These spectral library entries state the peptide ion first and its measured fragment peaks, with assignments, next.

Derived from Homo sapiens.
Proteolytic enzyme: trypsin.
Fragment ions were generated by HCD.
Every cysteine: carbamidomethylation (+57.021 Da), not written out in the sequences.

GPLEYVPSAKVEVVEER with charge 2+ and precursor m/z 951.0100
```
m/z: 136.076 | I: 107 = immonium Y
m/z: 147.113 | I: 35
m/z: 155.082 | I: 145 = b2
m/z: 175.119 | I: 166 = y1
m/z: 175.144 | I: 31
m/z: 183.149 | I: 45 = int(PL-CO)
m/z: 185.166 | I: 38
m/z: 195.088 | I: 36
m/z: 199.180 | I: 121
m/z: 204.087 | I: 30
m/z: 211.146 | I: 34 = int(PL)
m/z: 212.103 | I: 30
m/z: 226.119 | I: 28
m/z: 229.119 | I: 36 = int(VE)
m/z: 240.171 | I: 32 = a3
m/z: 244.165 | I: 34
m/z: 245.078 | I: 35
m/z: 268.164 | I: 46 = b3
m/z: 284.124 | I: 27
m/z: 293.114 | I: 30 = int(EY)
m/z: 304.162 | I: 50 = y2
m/z: 316.110 | I: 26
m/z: 331.041 | I: 30
m/z: 334.863 | I: 27
m/z: 340.186 | I: 40 = int(PLE)
m/z: 349.184 | I: 50
m/z: 369.217 | I: 37 = a4
m/z: 379.200 | I: 29 = b4-H2O
m/z: 397.209 | I: 67 = b4
m/z: 428.706 | I: 31
m/z: 442.331 | I: 28
m/z: 446.272 | I: 34
m/z: 451.261 | I: 40
m/z: 462.269 | I: 44
m/z: 469.109 | I: 31
m/z: 503.248 | I: 37 = int(PLEY)
m/z: 532.275 | I: 128 = y4
m/z: 560.275 | I: 110 = b5
m/z: 561.344 | I: 34
m/z: 586.334 | I: 38
m/z: 614.322 | I: 109 = y5-NH3
m/z: 619.296 | I: 42
m/z: 631.339 | I: 138 = y5
m/z: 659.340 | I: 51 = b6
m/z: 724.398 | I: 34
m/z: 760.387 | I: 49 = y6
m/z: 772.342 | I: 40
m/z: 842.386 | I: 54
m/z: 859.455 | I: 59 = y7
m/z: 921.425 | I: 48
m/z: 935.507 | I: 234
m/z: 992.455 | I: 47
m/z: 1006.962 | I: 38
m/z: 1073.512 | I: 45
m/z: 1145.603 | I: 50
m/z: 1155.533 | I: 62
m/z: 1224.641 | I: 48
m/z: 1225.654 | I: 60 = y11-NH3
m/z: 1242.671 | I: 999 = y11
m/z: 1341.744 | I: 180 = y12
m/z: 1342.724 | I: 44
m/z: 1504.795 | I: 117 = y13
m/z: 1747.912 | I: 41
m/z: 1916.946 | I: 42
```
Conf.: 0.99

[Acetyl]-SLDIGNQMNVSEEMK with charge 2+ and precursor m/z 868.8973
```
m/z: 120.081 | I: 53
m/z: 129.102 | I: 59 = y1-H2O
m/z: 131.070 | I: 70
m/z: 133.086 | I: 999
m/z: 136.076 | I: 58
m/z: 137.060 | I: 91
m/z: 147.112 | I: 83 = y1
m/z: 155.070 | I: 66
m/z: 177.112 | I: 349
m/z: 195.122 | I: 53
m/z: 197.128 | I: 96
m/z: 199.096 | I: 261
m/z: 199.144 | I: 77
m/z: 201.087 | I: 288
m/z: 201.123 | I: 273
m/z: 215.139 | I: 302 = a2
m/z: 225.123 | I: 321 = b2-H2O
m/z: 229.118 | I: 90
m/z: 243.122 | I: 378
m/z: 243.133 | I: 152 = b2
m/z: 278.153 | I: 70 = y2
m/z: 282.144 | I: 53
m/z: 285.961 | I: 60
m/z: 287.148 | I: 495
m/z: 300.155 | I: 84
m/z: 316.149 | I: 81 = int(VSE)
m/z: 331.175 | I: 109
m/z: 336.931 | I: 69
m/z: 340.149 | I: 94 = b3-H2O
m/z: 342.165 | I: 344
m/z: 358.159 | I: 687 = b3
m/z: 398.204 | I: 73
m/z: 399.987 | I: 53
m/z: 407.151 | I: 62
m/z: 434.327 | I: 73
m/z: 443.250 | I: 71
m/z: 455.225 | I: 79
m/z: 611.297 | I: 88
m/z: 623.269 | I: 407 = y5
m/z: 639.265 | I: 66
m/z: 672.826 | I: 69
m/z: 760.483 | I: 284
m/z: 770.358 | I: 74 = b7
m/z: 836.382 | I: 269 = y7
m/z: 842.087 | I: 68
m/z: 875.524 | I: 82
m/z: 901.406 | I: 67 = b8
m/z: 945.571 | I: 89
m/z: 959.437 | I: 102
m/z: 965.486 | I: 242
m/z: 965.974 | I: 86
m/z: 967.421 | I: 357 = y8
m/z: 988.563 | I: 80
m/z: 1045.466 | I: 105
m/z: 1046.478 | I: 113
m/z: 1095.495 | I: 88
m/z: 1133.502 | I: 84
m/z: 1134.502 | I: 214
m/z: 1188.643 | I: 252
m/z: 1209.522 | I: 124 = y10
m/z: 1266.542 | I: 637 = y11
m/z: 1335.705 | I: 103
m/z: 1336.731 | I: 92
m/z: 1379.628 | I: 223 = y12
```
Conf.: 0.99

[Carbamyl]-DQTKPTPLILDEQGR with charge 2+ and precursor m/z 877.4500
```
m/z: 129.103 | I: 531
m/z: 136.062 | I: 118
m/z: 147.113 | I: 57
m/z: 152.057 | I: 224
m/z: 158.093 | I: 17 = y1-NH3
m/z: 159.040 | I: 56 = b1
m/z: 175.120 | I: 92 = y1
m/z: 176.066 | I: 40
m/z: 186.124 | I: 19
m/z: 199.108 | I: 17
m/z: 201.124 | I: 95
m/z: 211.144 | I: 19
m/z: 212.103 | I: 23
m/z: 212.139 | I: 57
m/z: 226.082 | I: 19
m/z: 226.119 | I: 51
m/z: 229.119 | I: 76
m/z: 230.114 | I: 23
m/z: 230.150 | I: 255
m/z: 244.092 | I: 144
m/z: 244.130 | I: 39
m/z: 250.094 | I: 19
m/z: 259.105 | I: 18 = a2
m/z: 287.099 | I: 230 = b2
m/z: 288.204 | I: 45
m/z: 307.143 | I: 112
m/z: 312.050 | I: 117
m/z: 313.188 | I: 19
m/z: 325.115 | I: 23
m/z: 330.061 | I: 56
m/z: 340.197 | I: 18
m/z: 341.183 | I: 19
m/z: 342.141 | I: 55
m/z: 345.141 | I: 46
m/z: 357.177 | I: 124
m/z: 360.154 | I: 21 = a3
m/z: 360.199 | I: 53 = y3
m/z: 372.124 | I: 77
m/z: 388.146 | I: 99 = b3
m/z: 394.175 | I: 155
m/z: 451.027 | I: 53
m/z: 485.206 | I: 41
m/z: 489.243 | I: 156 = y4
m/z: 507.261 | I: 53
m/z: 520.792 | I: 18 = y9++
m/z: 572.237 | I: 23
m/z: 581.292 | I: 21
m/z: 583.273 | I: 48
m/z: 597.260 | I: 41
m/z: 604.267 | I: 45 = y5
m/z: 646.352 | I: 23
m/z: 683.894 | I: 18 = y12++
m/z: 717.354 | I: 66 = y6
m/z: 830.436 | I: 18 = y7
m/z: 856.454 | I: 19
m/z: 1040.572 | I: 164 = y9
m/z: 1093.579 | I: 18
m/z: 1141.621 | I: 42 = y10
m/z: 1142.613 | I: 44
m/z: 1150.577 | I: 42
m/z: 1194.629 | I: 55
m/z: 1220.660 | I: 50 = y11-H2O
m/z: 1238.675 | I: 999 = y11
m/z: 1265.611 | I: 84
```
Conf.: 0.90